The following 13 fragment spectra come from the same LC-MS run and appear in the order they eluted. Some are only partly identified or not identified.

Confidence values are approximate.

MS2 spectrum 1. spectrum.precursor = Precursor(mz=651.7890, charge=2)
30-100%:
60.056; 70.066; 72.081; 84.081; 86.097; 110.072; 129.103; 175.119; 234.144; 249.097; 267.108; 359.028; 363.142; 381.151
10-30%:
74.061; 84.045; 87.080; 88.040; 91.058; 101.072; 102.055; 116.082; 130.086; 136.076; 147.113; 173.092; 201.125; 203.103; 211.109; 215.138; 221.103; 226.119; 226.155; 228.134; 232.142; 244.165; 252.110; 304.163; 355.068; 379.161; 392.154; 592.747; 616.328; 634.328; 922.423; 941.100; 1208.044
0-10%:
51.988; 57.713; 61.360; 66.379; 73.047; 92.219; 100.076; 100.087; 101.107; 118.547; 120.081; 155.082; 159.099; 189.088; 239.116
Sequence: EHNPTQYEER
ID confidence: about even
Not ruled out: none
Precursor neutral mass: 1301.563 Da
Fragment matches: imm P 70.066; imm T 74.061; imm E-H2O 84.045; imm Q 101.072; a(1) 102.055; imm H 110.072; imm Y 136.076; y(1) 175.119; a(2) 239.116; b(2)-H2O 249.097; b(2) 267.108; y(2) 304.163; b(3)-H2O 363.142; b(3) 381.151; y(7) 922.423

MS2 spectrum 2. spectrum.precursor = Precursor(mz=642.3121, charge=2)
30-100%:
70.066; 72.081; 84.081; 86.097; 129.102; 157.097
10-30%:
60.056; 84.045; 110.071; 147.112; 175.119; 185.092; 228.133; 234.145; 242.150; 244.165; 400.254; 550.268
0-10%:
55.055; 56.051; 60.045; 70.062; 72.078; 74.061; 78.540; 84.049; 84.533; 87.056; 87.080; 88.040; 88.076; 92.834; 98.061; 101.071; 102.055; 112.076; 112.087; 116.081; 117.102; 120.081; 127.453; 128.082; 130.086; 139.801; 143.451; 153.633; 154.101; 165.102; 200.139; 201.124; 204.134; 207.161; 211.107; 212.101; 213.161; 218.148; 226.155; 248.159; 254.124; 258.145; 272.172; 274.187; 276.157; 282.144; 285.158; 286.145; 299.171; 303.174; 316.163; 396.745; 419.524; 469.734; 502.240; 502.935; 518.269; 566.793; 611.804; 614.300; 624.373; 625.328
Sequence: unknown
Precursor neutral mass: 1282.610 Da

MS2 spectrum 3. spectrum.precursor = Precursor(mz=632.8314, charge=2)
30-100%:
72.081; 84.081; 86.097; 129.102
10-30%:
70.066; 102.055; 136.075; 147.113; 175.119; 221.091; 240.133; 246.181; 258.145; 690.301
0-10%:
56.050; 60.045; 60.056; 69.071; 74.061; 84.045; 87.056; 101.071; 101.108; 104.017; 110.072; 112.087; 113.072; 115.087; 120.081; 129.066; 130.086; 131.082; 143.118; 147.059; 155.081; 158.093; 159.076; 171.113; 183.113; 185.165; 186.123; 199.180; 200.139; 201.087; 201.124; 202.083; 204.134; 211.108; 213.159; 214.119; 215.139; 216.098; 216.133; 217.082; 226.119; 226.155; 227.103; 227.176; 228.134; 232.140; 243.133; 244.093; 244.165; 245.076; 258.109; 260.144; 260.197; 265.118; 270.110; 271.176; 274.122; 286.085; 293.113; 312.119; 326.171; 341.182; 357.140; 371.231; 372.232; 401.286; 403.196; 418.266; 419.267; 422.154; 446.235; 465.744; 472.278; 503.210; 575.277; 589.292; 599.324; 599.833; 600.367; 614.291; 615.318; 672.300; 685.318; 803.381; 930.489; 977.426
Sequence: YGISNEKPEVK as its M+1 isotope
ID confidence: less likely
Not ruled out: TIVM[Oxidation]NDC[Propionamide]IIR (less likely)
Precursor neutral mass: 1263.648 Da (M+1 peak)
Fragment matches for the first candidate: imm S 60.045; imm P 70.066; imm V 72.081; imm E-H2O 84.045; imm K-NH3 84.081; imm L/I 86.097; imm N 87.056; imm K 101.108; imm E 102.055; y(1)-H2O 129.102; y(1)-NH3 130.086; imm Y 136.075; y(1) 147.113; b(2) 221.091; int(GIS-H2O) 240.133; y(2) 246.181; int(GIS) 258.145; int(PEV) 326.171; b(4)-H2O 403.196; y(8) 2+ 465.744; y(4) 472.278; y(5) 600.367; y(8) 930.489

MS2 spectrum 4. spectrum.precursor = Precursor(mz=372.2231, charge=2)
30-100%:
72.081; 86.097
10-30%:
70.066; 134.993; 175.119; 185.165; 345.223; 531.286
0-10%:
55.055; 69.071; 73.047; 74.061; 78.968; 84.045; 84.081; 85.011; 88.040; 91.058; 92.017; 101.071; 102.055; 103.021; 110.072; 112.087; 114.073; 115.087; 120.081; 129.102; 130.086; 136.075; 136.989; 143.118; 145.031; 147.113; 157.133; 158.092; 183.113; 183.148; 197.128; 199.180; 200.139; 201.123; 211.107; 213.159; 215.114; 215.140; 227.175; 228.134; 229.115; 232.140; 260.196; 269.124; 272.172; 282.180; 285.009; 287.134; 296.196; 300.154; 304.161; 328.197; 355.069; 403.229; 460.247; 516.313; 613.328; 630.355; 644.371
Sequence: VLADLGR
ID confidence: highly likely
Not ruled out: none
Modifications: none | Calculated mass: 742.4337 Da | Cleavages seen: 6 of 6 | Taxon: Homo sapiens | Precursor neutral mass: 742.432 Da | Order not shown by the fragments: none
Fragment matches: imm V 72.081; imm L/I 86.097; imm D 88.040; imm R-NH3 112.087; y(1)-NH3 158.092; y(1) 175.119; a(2) 185.165; int(DL-CO) 201.123; b(2) 213.159; y(2)-NH3 215.114; int(DL) 229.115; y(2) 232.140; int(LAD) 300.154; y(3)-NH3 328.197; y(3) 345.223; y(4) 460.247; y(5) 531.286; y(6) 644.371

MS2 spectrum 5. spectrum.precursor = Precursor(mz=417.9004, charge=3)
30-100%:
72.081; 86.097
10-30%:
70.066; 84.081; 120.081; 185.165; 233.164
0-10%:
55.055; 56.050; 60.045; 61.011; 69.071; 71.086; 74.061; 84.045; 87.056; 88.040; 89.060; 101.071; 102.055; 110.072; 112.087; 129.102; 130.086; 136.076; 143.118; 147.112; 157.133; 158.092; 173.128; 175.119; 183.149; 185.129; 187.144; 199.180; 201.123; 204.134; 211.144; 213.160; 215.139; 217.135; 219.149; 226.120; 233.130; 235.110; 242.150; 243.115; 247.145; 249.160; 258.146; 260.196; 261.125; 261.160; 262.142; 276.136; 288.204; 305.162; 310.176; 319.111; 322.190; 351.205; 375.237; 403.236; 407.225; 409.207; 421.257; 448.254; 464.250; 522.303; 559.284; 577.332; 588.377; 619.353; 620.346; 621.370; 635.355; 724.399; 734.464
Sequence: unassigned
Precursor neutral mass: 1250.679 Da

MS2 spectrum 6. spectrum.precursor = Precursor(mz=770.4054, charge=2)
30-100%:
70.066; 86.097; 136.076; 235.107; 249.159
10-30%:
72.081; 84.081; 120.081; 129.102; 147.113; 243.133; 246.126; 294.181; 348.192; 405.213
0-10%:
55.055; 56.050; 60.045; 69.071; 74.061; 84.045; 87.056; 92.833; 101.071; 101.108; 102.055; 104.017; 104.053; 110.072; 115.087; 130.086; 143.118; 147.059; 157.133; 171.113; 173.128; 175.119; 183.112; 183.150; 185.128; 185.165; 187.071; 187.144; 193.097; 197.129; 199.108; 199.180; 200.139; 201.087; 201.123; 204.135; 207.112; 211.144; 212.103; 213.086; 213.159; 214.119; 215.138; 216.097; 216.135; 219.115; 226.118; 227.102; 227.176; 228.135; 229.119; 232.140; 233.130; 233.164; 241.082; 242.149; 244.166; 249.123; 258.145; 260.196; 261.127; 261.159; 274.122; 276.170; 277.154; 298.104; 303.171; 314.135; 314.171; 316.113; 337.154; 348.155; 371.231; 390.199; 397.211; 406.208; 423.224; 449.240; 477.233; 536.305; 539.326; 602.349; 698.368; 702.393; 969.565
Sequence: unassigned
Precursor neutral mass: 1538.796 Da

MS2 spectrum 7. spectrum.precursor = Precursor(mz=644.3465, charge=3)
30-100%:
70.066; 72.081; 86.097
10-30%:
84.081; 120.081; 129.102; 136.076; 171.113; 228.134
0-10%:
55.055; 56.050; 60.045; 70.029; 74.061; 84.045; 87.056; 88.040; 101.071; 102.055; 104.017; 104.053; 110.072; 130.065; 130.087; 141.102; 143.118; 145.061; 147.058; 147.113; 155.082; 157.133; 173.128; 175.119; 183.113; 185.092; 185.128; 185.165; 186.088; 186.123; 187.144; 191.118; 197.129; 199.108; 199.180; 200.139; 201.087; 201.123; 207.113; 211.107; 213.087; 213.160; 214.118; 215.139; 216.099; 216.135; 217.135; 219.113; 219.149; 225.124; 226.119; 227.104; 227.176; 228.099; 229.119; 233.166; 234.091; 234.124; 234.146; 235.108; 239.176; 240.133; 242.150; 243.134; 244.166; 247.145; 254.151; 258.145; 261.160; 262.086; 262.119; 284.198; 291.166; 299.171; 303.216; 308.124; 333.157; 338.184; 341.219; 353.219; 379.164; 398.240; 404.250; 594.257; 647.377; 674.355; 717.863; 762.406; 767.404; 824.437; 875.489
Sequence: VALNVSC[Propionamide]ANLLDKDIGSK
ID confidence: almost certain
Not ruled out: none
Modifications: propionamide on C7 | Calculated mass: 1930.0194 Da | Cleavages seen: 12 of 17 | Taxon: Homo sapiens | Precursor neutral mass: 1930.018 Da | Order not shown by the fragments: V1-A2, C7-L10, K13-D14
Fragment matches: imm S 60.045; imm V 72.081; y(1) 2+ 74.061; imm K-NH3 84.081; imm L/I 86.097; imm N 87.056; imm D 88.040; y(1)-H2O 129.102; y(1)-NH3 130.087; a(2) 143.118; int(GS) 145.061; y(1) 147.113; int(AL-CO) 157.133; b(2) 171.113; int(AL) 185.128; int(AN) 186.088; int(NV-CO) 186.123; int(LL-CO) 199.180; int(LN-CO) 200.139; int(LD-CO) 201.123; int(NV) 214.118; y(2)-H2O 216.135; int(LL) 227.176; int(LN) 228.134; int(LD) 229.119; int(SC[Propionamide]-CO) 234.091; y(2) 234.146; int(IGS-H2O) 240.133; int(IGS) 258.145; int(SC[Propionamide]) 262.086; b(3) 284.198; y(3) 291.166; int(ALN) 299.171; int(NLL) 341.219; b(4) 398.240; y(4) 404.250; y(6) 647.377; y(12) 2+ 674.355; y(13) 2+ 717.863; y(7) 762.406; y(14) 2+ 767.404; y(15) 2+ 824.437; y(8) 875.489

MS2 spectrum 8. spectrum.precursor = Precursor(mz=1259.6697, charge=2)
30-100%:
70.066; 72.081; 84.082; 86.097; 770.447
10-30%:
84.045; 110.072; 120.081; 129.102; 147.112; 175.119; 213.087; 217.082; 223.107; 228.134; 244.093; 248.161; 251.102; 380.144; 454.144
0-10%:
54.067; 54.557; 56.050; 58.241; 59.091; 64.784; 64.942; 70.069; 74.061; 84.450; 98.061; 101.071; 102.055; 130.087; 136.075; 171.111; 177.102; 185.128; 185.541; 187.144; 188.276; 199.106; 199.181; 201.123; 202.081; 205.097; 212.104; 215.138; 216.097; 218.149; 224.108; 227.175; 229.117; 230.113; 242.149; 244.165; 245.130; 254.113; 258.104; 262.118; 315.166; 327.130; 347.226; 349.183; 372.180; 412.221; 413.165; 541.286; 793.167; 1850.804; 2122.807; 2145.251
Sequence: IAAGLGPSYSGSLLLFDALRGHFR
ID confidence: less likely
Not ruled out: none
Precursor neutral mass: 2517.325 Da
Fragment matches: imm P 70.066; imm L/I 86.097; imm H 110.072; imm F 120.081; imm Y 136.075; y(1) 175.119; b(2) 185.128; int(GLG) 228.134; int(AGL) 242.149

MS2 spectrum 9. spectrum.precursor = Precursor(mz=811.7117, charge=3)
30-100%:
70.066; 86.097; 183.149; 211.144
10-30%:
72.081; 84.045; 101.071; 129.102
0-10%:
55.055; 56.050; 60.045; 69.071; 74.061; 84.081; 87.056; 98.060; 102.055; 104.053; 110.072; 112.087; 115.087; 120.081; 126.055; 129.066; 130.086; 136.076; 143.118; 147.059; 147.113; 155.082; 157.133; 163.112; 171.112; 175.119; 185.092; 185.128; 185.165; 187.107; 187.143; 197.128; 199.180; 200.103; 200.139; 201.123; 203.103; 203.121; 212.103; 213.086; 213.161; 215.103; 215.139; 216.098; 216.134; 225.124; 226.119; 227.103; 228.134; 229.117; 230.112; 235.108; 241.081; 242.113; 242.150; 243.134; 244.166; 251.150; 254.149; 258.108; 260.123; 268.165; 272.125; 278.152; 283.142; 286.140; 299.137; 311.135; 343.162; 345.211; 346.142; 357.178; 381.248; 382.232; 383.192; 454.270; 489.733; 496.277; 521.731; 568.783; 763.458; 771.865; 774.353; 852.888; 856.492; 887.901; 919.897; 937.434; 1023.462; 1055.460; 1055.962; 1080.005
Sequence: LPIGDVATQYFADRDM[Oxidation]FC[Propionamide]AGR
ID confidence: highly likely
Not ruled out: none
Modifications: oxidation on M16 and propionamide on C18 | Calculated mass: 2432.1253 Da | Cleavages seen: 7 of 20 | Taxon: Homo sapiens | Precursor neutral mass: 2432.113 Da | Order not shown by the fragments: L1-P2, A7-D13, R14-G20
Fragment matches: imm P 70.066; imm V 72.081; imm T 74.061; imm Q-NH3 84.045; imm L/I 86.097; imm Q 101.071; imm M 104.053; imm R-NH3 112.087; imm F 120.081; int(AG) 129.066; imm Y 136.076; int(IG-CO) 143.118; int(IG) 171.112; y(1) 175.119; a(2) 183.149; int(DV-CO) 187.107; b(2) 211.144; int(TQ-H2O) 212.103; int(DV) 215.103; int(TQ) 230.112; int(PIG) 268.165; int(GDV) 272.125; int(IGD) 286.140; int(GDVA) 343.162; b(4) 381.248; int(PIGD) 383.192; y(8)-CH4SO 2+ 489.733; b(5) 496.277; y(8) 2+ 521.731; y(15)-CH4SO 2+ 887.901; y(15) 2+ 919.897; y(18)-CH4SO 2+ 1023.462; y(18) 2+ 1055.460; y(18) 2+ 13C 1055.962

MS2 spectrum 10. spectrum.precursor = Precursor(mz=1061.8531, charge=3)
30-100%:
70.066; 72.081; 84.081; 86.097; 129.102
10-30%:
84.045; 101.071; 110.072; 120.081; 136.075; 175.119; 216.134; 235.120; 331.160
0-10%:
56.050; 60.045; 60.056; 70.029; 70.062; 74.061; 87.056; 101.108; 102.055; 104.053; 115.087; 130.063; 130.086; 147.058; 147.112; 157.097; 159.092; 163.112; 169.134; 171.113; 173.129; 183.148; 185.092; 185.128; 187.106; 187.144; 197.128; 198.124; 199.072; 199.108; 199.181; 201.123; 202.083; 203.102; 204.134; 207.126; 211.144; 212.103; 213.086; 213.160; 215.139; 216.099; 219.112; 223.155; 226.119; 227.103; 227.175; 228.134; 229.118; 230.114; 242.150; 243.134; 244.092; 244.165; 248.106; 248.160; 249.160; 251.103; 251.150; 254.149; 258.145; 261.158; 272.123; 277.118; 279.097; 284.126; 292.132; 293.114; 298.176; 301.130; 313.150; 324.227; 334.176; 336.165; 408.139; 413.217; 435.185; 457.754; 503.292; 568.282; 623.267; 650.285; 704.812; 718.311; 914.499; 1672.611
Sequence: SKDYEFMWNPHLGYILTC[Propionamide]PSNLGTGLR
ID confidence: highly likely
Not ruled out: none
Modifications: propionamide on C18 | Calculated mass: 3182.5318 Da | Cleavages seen: 7 of 26 | Taxon: Homo sapiens | Precursor neutral mass: 3182.537 Da | Order not shown by the fragments: S1-K2, Y4-E5, F6-H11, L12-C18, P19-L22, G23-L26
Fragment matches: a(1) 60.045; imm P 70.066; imm T 74.061; imm E-H2O 84.045; imm K-NH3 84.081; imm L/I 86.097; imm N 87.056; imm K 101.108; imm E 102.055; imm M 104.053; imm H 110.072; imm F 120.081; imm Y 136.075; int(PS-CO) 157.097; imm W 159.092; int(LG) 171.113; y(1) 175.119; int(PS) 185.092; int(LT-CO) 187.144; int(LT-H2O) 197.128; b(2)-H2O 198.124; b(2)-NH3 199.108; int(IL-CO) 199.181; int(SN) 202.083; int(PH-CO) 207.126; int(NP) 212.103; int(LT) 215.139; int(GTG) 216.099; b(2) 216.134; int(HL-CO) 223.155; int(IL) 227.175; int(NL) 228.134; int(PH) 235.120; int(DY-CO) 251.103; int(HL) 251.150; int(EF) 277.118; int(DY) 279.097; int(YE) 293.114; int(WN) 301.130; b(3)-H2O 313.150; b(3) 331.160; int(LGY) 334.176; int(DYE) 408.139; y(9) 2+ 457.754; y(5) 503.292; b(5) 623.267; b(11) 2+ 718.311; y(9) 914.499

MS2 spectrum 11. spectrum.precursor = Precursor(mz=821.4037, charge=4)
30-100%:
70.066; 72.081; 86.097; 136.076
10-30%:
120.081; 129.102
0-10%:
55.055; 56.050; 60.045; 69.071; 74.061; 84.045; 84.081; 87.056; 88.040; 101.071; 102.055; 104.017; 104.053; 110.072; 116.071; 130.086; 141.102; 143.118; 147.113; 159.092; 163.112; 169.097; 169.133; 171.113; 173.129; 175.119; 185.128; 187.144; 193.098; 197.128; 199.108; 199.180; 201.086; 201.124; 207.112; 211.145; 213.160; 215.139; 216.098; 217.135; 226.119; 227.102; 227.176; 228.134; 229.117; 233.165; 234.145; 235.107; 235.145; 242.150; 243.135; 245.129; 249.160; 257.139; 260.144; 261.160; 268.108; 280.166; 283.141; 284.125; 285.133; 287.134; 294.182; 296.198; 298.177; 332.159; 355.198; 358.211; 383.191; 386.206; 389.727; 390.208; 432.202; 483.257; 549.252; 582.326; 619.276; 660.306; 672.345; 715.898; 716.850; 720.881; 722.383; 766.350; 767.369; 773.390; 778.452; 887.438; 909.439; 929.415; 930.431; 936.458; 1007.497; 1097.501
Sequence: none found
Precursor neutral mass: 3281.586 Da

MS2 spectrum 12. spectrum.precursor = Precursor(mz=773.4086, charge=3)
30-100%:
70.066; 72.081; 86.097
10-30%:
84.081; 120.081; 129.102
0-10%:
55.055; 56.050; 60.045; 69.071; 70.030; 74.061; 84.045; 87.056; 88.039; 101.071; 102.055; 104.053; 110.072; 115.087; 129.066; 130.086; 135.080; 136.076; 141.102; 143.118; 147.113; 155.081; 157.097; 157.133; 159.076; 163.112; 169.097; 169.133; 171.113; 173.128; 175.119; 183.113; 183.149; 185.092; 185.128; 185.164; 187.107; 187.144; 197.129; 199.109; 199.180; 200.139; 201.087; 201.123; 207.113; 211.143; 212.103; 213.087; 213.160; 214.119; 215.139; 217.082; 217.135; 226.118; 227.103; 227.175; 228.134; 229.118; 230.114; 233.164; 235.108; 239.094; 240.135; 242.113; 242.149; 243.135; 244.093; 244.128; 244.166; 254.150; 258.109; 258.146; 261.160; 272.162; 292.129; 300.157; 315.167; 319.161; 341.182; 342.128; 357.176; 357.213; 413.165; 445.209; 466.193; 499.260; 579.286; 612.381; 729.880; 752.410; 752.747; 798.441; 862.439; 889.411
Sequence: unknown
Precursor neutral mass: 2317.204 Da

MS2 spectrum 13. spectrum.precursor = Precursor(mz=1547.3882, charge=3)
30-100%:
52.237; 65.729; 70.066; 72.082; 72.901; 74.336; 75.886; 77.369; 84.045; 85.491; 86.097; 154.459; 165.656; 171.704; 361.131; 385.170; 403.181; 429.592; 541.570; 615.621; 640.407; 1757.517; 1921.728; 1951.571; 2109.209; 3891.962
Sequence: LFNPNTNLYFGDFYC[Propionamide]M[Oxidation]YTAYHYVILVIAPVGSPGDEFC[Propionamide]K
ID confidence: about even
Not ruled out: LEENAWNRSHSEGLM[Oxidation]C[Propionamide]RMSNKPHPRPHQGSGLGPGTYFFK (less likely)
Precursor neutral mass: 4639.143 Da
Fragment matches for the first candidate: imm P 70.066; imm V 72.082; imm E-H2O 84.045; imm L/I 86.097; y(6) 2+ 385.170

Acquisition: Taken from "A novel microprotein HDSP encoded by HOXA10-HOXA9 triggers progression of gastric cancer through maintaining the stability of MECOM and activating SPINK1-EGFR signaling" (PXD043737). Sample origin: Homo sapiens. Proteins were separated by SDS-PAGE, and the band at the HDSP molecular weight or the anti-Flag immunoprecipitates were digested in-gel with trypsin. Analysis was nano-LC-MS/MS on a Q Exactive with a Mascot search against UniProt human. The proteins were cleaved with trypsin. Mass spectrometer Q Exactive HF, fragmentation HCD.